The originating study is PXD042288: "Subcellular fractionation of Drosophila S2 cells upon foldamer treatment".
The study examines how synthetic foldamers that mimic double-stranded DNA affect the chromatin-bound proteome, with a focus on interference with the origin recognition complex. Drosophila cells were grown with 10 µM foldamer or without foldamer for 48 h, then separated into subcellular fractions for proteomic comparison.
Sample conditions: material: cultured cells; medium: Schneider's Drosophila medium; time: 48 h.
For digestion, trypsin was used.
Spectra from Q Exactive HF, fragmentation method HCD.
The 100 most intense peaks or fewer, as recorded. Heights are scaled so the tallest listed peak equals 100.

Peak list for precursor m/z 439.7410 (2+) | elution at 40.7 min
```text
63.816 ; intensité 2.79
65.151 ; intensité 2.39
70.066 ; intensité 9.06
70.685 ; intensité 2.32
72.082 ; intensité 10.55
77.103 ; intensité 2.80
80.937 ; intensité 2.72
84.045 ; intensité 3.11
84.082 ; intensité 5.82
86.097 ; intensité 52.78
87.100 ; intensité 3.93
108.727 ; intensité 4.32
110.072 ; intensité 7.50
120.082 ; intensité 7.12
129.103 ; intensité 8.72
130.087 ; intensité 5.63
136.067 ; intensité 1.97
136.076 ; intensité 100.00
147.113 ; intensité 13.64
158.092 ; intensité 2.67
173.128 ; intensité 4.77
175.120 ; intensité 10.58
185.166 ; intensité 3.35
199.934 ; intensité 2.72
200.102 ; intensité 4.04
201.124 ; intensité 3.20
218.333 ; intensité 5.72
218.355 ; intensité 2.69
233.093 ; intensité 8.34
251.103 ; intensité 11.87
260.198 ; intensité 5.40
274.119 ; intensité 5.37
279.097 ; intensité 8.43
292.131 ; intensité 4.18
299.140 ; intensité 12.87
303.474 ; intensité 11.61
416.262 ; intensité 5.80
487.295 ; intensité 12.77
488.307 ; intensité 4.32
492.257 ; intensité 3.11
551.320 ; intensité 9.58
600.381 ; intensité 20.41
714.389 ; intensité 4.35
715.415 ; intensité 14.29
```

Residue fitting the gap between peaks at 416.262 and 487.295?
The step is 71.033; alanine (A) has residue mass 71.037 and matches it.

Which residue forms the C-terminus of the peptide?
R, arginine.

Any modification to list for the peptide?
No.

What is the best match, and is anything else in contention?
YDLAQLR - secure

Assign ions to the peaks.
175.12 y(1)+
416.26 y(3)+
487.30 y(4)+
600.38 y(5)+
715.42 y(6)+
279.10 b(2)+
158.09 y(1)-NH3+
251.10 a(2)+
200.10 int(AQ)
84.05 imm. Q-NH3
86.10 imm. L/I
136.08 imm. Y
87.10 imm. L/I 13C

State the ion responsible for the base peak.
The ion at m/z 136.076 is imm. Y, corresponding to the immonium ion of tyrosine.

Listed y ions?
y1, y3, y4, y5 and y6.